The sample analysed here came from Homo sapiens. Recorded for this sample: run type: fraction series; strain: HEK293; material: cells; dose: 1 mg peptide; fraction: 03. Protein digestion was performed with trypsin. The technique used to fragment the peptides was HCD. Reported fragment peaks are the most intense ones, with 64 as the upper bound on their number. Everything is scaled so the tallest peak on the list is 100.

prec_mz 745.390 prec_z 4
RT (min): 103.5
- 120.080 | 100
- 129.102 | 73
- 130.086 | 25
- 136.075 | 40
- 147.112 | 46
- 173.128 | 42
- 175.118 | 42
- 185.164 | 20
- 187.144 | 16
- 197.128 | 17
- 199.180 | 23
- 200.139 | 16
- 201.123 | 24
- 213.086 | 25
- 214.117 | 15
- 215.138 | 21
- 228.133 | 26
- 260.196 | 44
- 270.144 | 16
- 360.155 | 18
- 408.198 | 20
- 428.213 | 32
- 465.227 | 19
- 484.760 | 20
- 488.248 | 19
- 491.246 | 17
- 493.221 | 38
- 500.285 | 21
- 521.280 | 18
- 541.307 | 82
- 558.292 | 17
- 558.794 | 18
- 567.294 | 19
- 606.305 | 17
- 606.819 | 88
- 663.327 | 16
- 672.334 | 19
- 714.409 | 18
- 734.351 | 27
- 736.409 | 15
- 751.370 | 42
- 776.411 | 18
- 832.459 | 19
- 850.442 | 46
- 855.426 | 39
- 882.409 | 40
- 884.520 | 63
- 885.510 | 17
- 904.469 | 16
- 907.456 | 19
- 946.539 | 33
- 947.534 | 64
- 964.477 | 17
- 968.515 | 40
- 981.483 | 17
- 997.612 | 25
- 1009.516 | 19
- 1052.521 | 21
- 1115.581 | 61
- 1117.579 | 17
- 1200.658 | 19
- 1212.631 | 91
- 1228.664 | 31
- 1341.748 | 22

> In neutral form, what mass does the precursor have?
2977.531 Da. Working: subtract the proton mass 1.00728 from the m/z, then multiply by 4.

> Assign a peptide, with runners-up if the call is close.
[Carbamyl]-HNLITEMVALNPDFKPPADYKPPATR 90%

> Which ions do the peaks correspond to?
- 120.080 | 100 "immonium F"
- 129.102 | 73 "?"
- 130.086 | 25 "?"
- 136.075 | 40 "immonium Y"
- 147.112 | 46 "?"
- 173.128 | 42 "?"
- 175.118 | 42 "y1"
- 185.164 | 20 "?"
- 187.144 | 16 "internal-IT-28"
- 197.128 | 17 "internal-IT-18"
- 199.180 | 23 "?"
- 200.139 | 16 "internal-NL-28"
- 201.123 | 24 "?"
- 213.086 | 25 "internal-PD"
- 214.117 | 15 "y4-17^2"
- 215.138 | 21 "internal-IT"
- 228.133 | 26 "internal-NL"
- 260.196 | 44 "?"
- 270.144 | 16 "internal-PAT"
- 360.155 | 18 "internal-EMV"
- 408.198 | 20 "b3"
- 428.213 | 32 "?"
- 465.227 | 19 "?"
- 484.760 | 20 "?"
- 488.248 | 19 "internal-PDFK"
- 491.246 | 17 "b8^2"
- 493.221 | 38 "?"
- 500.285 | 21 "?"
- 521.280 | 18 "b4"
- 541.307 | 82 "y5"
- 558.292 | 17 "y10^2"
- 558.794 | 18 "y10^2+i"
- 567.294 | 19 "y15^3"
- 606.305 | 17 "?"
- 606.819 | 88 "y11^2"
- 663.327 | 16 "?"
- 672.334 | 19 "internal-PPADYK"
- 714.409 | 18 "?"
- 734.351 | 27 "b6-17"
- 736.409 | 15 "?"
- 751.370 | 42 "b6"
- 776.411 | 18 "?"
- 832.459 | 19 "y7"
- 850.442 | 46 "y15^2"
- 855.426 | 39 "?"
- 882.409 | 40 "b7"
- 884.520 | 63 "?"
- 885.510 | 17 "?"
- 904.469 | 16 "?"
- 907.456 | 19 "y16^2"
- 946.539 | 33 "?"
- 947.534 | 64 "?"
- 964.477 | 17 "?"
- 968.515 | 40 "?"
- 981.483 | 17 "b8"
- 997.612 | 25 "?"
- 1009.516 | 19 "?"
- 1052.521 | 21 "b9"
- 1115.581 | 61 "y10"
- 1117.579 | 17 "?"
- 1200.658 | 19 "?"
- 1212.631 | 91 "y11"
- 1228.664 | 31 "?"
- 1341.748 | 22 "?"

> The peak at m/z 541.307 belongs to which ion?
Peak m/z 541.307 -> y5: the last 5 residues (PPATR), charge 1+.

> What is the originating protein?
Splicing factor 1 (SF1, Q15637), residues 110 to 135.

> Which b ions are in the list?
b3, b4, b6, b7, b8 and b9.